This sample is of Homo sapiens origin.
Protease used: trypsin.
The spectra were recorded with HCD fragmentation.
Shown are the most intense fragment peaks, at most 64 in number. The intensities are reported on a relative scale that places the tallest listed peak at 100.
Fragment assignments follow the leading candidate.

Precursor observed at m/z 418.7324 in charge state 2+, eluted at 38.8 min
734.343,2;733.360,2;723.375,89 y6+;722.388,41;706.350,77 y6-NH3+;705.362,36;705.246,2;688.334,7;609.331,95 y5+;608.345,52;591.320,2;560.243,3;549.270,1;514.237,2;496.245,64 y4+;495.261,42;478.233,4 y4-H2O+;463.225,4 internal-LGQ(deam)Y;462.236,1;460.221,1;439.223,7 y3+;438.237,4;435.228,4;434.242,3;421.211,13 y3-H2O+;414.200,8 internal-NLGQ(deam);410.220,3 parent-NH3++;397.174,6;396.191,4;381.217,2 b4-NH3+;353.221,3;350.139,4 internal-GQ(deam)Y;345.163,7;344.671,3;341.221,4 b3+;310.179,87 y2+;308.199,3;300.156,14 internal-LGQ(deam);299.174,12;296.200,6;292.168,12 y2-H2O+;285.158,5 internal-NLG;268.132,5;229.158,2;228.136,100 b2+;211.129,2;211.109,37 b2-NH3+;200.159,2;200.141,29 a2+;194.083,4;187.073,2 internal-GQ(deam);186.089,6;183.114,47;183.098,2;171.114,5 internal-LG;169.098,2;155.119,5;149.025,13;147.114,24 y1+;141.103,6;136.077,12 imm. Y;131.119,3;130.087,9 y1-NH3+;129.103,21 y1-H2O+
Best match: LNLGQ(deam)YK
P(correct): 99%
Other candidates: none in contention
PTMs: deamidation on Q5; Elemental formula: C38H61N9O12; Calculated mass: 835.4440 Da; Backbone bonds with an ion: 6 of 6; Species: Homo sapiens; Residues whose order the peaks leave open: none